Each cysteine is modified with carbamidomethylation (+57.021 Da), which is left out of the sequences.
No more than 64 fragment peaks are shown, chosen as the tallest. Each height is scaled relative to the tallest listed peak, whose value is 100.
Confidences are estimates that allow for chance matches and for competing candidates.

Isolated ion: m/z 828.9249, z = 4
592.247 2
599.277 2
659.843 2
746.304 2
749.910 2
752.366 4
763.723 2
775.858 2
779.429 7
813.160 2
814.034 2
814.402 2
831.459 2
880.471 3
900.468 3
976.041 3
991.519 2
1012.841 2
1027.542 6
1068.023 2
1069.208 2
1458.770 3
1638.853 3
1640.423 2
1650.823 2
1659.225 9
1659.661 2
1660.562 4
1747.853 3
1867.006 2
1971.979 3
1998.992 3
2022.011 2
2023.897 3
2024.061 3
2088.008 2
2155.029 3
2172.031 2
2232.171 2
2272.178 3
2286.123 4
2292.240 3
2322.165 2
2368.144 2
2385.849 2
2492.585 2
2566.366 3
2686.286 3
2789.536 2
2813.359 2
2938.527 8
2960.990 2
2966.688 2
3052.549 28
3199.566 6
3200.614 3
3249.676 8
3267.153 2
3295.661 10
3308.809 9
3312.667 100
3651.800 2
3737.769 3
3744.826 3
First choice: LM[Oxidation]DNQQFQFGHALKPQVSSIFTSFLDGLK
Estimated probability: 0.90
Next best: -
Mods: oxidation on M2
Theoretical neutral mass: 3311.6649 Da
Precursor mass error: +1.7 ppm
Matched intensity: 54%
Species: Mus musculus
Neutral mass: 3311.670 Da
Order not fixed by the main ion series: D3-Q6, F7-Q8, F9-H11, A12-K14, P15-V17, S18-I20, S23-K29
Identified fragments: 746.304 is b6, 779.429 is y7, 880.471 is y8, 976.041 is y18(2+), 1027.542 is y9, 1638.853 is y15, 1998.992 is b17, 2022.011 is b18-CH4SO, 2155.029 is b19-H2O, 2286.123 is b20, 2292.240 is y21, 3052.549 is y27, 3199.566 is y28, 3312.667 is precursor

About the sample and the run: Sample: Mus musculus. Proteins were subjected to digestion with trypsin. The instrument was timsTOF Pro. The software merged each recognised isotope cluster into one peak at charge 1.